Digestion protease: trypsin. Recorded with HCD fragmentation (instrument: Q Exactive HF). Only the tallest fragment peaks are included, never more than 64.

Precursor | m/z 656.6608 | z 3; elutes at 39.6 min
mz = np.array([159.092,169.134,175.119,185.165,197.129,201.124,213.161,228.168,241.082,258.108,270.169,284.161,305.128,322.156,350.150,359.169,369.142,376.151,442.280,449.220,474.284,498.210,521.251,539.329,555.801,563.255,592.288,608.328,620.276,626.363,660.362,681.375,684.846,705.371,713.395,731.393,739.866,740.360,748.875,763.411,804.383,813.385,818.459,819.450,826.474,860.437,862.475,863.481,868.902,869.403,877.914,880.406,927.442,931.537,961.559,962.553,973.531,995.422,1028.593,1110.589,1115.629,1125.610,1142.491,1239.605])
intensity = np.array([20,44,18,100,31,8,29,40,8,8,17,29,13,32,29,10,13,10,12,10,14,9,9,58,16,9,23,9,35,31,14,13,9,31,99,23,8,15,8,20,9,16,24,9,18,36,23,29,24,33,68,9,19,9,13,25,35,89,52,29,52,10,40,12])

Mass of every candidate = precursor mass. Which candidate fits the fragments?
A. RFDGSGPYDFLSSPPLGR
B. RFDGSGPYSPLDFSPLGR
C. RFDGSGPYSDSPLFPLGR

The answer is RFDGSGPYDFLSSPPLGR, option A. Looking at matched b and y ions, we get 16 for A, 7 for B and 7 for C.

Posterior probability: 99%
Annotated peaks: 175.119 is y1, 270.169 is y5^2+, 359.169 is b7^2+, 376.151 is internal PYD, 442.280 is y4, 498.210 is b9^2+, 539.329 is y5, 563.255 is b5, 592.288 is a6, 620.276 is b6, 626.363 is y6, 713.395 is y7, 826.474 is y8, 868.902 is b16^2+, 869.403 is b16^2+ isotope, 880.406 is b8, 973.531 is y9, 995.422 is b9, 1142.491 is b10